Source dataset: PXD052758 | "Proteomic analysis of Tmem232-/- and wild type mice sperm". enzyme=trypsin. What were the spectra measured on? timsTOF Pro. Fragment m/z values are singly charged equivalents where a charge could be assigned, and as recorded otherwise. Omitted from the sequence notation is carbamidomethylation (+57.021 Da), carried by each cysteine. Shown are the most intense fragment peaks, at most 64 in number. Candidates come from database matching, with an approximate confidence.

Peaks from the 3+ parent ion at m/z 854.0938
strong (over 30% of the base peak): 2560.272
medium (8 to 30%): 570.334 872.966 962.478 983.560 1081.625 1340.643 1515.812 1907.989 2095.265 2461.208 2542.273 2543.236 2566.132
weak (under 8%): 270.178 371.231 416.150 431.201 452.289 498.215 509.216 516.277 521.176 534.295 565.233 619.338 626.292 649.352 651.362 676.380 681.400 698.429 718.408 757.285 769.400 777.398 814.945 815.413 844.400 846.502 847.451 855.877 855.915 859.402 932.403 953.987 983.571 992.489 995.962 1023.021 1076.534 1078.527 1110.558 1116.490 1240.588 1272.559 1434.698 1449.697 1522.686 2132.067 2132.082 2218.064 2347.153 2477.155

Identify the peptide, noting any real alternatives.
VNESSHYDLAFTDVHFKPGQIR
Assignment confidence: 99%
Lower-ranked matches: nothing close

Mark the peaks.
y5 at 570.334 | y9 at 1081.625 | y21 at 2461.208 | y13 at 1515.812 | y20 at 2347.153 | y6 at 698.429 | y16 2+ at 953.987 | y19 at 2218.064 | y14 2+ at 814.945 | b17 2+ at 995.962 | b10 at 1116.490 | y6-NH3 at 681.400 | y11 2+ at 649.352

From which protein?
Tripeptidyl-peptidase 2 (Tpp2, Q64514), residues 639 to 660.

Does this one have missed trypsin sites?
The peptide contains none.

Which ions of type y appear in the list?
y5, y6, y9, y11, y13, y14, y16, y19, y20 and y21.

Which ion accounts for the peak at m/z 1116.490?
The peak at m/z 1116.490 belongs to b10, i.e. the first 10 residues (VNESSHYDLA), charge 1+.